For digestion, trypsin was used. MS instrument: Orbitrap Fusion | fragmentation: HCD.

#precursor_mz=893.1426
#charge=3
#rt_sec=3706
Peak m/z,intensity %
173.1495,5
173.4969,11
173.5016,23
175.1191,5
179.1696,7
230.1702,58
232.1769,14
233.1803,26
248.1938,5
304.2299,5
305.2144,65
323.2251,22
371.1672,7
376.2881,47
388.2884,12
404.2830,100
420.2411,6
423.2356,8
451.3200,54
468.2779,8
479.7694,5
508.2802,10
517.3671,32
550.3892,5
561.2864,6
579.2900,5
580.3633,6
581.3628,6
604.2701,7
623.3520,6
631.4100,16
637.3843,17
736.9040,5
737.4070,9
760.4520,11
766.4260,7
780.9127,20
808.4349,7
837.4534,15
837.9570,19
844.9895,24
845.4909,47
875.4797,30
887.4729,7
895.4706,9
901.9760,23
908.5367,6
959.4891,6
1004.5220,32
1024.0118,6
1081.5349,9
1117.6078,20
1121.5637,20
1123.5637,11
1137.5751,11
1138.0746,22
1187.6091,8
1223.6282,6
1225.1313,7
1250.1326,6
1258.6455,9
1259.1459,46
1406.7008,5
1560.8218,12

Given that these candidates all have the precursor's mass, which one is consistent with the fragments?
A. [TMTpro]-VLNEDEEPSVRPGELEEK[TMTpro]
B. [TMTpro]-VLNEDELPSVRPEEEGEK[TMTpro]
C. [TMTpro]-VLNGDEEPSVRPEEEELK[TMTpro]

Answer: B ([TMTpro]-VLNEDELPSVRPEEEGEK[TMTpro]). b and y ions matched: 13 for A, 21 for B and 6 for C.

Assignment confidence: very strong
Assignments:
404.2830,b1
305.2144,tag ion
451.3200,y1
376.2881,a1
517.3671,b2
1004.5220,b6
875.4797,b5
901.9760,y13²⁺
1138.0746,y17²⁺ iso1
1117.6078,b7
780.9127,y11²⁺
1121.5637,y7
837.9570,y12²⁺ iso1
637.3843,y3
631.4100,b3
837.4534,y12²⁺
1560.8218,y11
1137.5751,y17²⁺
760.4520,b4
895.4706,y5
887.4729,prec-NH3³⁺
766.4260,y4
1024.0118,y15²⁺
561.2864,y7²⁺
580.3633,y2
959.4891,y14²⁺